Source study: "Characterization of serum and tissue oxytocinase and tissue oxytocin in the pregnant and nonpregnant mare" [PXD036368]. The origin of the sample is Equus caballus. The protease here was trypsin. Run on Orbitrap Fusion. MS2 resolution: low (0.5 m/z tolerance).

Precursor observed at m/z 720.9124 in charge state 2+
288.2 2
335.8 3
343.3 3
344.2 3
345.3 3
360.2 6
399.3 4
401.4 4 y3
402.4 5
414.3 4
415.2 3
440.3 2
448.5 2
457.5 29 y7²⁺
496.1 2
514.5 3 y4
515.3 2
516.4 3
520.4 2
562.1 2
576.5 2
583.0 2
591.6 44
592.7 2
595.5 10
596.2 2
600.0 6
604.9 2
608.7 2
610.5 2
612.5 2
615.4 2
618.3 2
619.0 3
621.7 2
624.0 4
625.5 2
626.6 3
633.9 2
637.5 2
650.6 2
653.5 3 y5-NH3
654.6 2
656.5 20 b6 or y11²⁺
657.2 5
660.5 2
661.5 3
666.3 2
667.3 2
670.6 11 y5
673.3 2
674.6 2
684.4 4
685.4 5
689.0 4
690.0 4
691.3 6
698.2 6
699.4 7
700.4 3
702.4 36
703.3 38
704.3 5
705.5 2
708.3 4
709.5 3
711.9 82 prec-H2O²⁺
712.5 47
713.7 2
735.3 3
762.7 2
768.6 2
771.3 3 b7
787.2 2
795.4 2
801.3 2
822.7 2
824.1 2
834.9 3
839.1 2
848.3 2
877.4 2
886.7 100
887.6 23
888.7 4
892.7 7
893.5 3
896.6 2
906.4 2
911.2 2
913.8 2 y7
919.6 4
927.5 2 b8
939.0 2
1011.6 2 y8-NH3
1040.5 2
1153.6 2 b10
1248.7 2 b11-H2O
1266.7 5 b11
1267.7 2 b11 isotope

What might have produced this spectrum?
* ELGLDQDRIIIR, 0.98

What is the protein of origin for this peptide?
D-dopachrome decarboxylase (DDT, F6VPI8), residues 88 to 99.